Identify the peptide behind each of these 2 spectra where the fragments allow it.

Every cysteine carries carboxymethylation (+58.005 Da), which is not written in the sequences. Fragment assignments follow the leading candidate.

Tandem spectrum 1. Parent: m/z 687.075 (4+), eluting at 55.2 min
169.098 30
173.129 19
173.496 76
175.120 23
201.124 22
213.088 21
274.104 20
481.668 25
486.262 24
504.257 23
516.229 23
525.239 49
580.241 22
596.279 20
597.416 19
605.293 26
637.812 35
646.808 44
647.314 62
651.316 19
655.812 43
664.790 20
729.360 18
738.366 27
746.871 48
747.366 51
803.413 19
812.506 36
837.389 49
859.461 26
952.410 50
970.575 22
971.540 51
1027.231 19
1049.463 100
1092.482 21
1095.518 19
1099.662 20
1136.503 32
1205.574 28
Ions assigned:
ion	m/z
y6	580.24
y9 +GSL	837.39
y10 +D	952.41
y11 +P	1049.46
y11++	525.24
y12 +S	1136.50
b10	1095.52
b11++ +N	605.29
b12++ +T	655.81
b14+++ +VT	504.26
y11-H2O++	516.23
b11-H2O++	596.28
b12-H2O++	646.81
b12-NH3++	647.31
b14-H2O++	746.87
b14-NH3++	747.37
internal TV-CO	173.13
internal TV	201.12
internal PD	213.09
Assignment: TN[Deamidated]HIGHTGYLNTVTVSPDGSLCASGGK, 0.60; else TNHIGHTGYLN[Deamidated]TVTVSPDGSLCASGGK, 0.15; else something unlisted, 0.25
The peaks do not settle the modification site.

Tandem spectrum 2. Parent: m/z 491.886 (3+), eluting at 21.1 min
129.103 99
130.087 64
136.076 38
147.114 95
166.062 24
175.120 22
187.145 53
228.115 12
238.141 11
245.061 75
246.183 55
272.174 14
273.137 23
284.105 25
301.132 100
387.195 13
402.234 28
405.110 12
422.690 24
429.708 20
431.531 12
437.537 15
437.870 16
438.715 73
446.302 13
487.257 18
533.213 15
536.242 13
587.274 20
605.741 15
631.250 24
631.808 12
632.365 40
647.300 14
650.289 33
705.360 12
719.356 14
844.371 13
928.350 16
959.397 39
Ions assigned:
ion	m/z
y1 +K	147.11
y2 +V	246.18
y4 +CE	536.24
y5 +N	650.29
y7 +GH	844.37
y7++	422.69
y8 +N[Deamidated]	959.40
y10++ +TI	587.27
y11+++ +H	437.54
b2 +YH	301.13
y1-H2O	129.10
y1-NH3	130.09
b10-H2O++	605.74
a2	273.14
internal NCE	405.11
Imm-Y	136.08
y11+++ isotope	437.87
Assignment: YHTIN[Deamidated]GHNCEVK, 0.99
Chemical formula: C62H92N18O22S

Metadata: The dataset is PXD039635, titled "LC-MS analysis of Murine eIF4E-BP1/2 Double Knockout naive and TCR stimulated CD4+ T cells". The sample under study is from Mus musculus. Conditions of this sample: material: CD4+ T cells. Digestion protease: trypsin. Note that the instrument was Orbitrap Fusion.